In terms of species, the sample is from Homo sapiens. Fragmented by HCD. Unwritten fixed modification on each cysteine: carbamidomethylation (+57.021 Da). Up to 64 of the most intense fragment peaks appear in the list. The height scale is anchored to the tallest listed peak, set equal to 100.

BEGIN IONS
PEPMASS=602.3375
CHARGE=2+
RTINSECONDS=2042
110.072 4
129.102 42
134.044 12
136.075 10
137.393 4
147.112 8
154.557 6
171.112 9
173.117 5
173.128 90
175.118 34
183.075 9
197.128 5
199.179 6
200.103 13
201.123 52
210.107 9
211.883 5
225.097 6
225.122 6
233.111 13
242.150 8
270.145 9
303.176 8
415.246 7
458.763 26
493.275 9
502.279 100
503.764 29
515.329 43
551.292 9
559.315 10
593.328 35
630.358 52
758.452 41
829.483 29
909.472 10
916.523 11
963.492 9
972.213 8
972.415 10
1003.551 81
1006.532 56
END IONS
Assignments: 175.118 = y1 +R, 303.176 = y2 +Q, 515.329 = y4 +VL, 630.358 = y5 +D, 758.452 = y6 +K, 829.483 = y7 +A, 415.246 = y7^2+, 916.523 = y8 +S, 458.763 = y8^2+, 1003.551 = y9 +S, 502.279 = y9^2+, 201.123 = b2 +SL, 493.275 = y9-18^2+, 270.145 = b3-18, 173.128 = a2, 593.328 = prec-18^2+, 242.150 = internal LQ
Leading candidate: SLSSAKDVLQR (99%)
Elemental formula: C50H90N16O18
Calculated mass: 1202.6619 Da
Cleavages seen: 8 of 10
Protein match: MORC family CW-type zinc finger protein 1 (MORC1, Q86VD1)
Taxon: Homo sapiens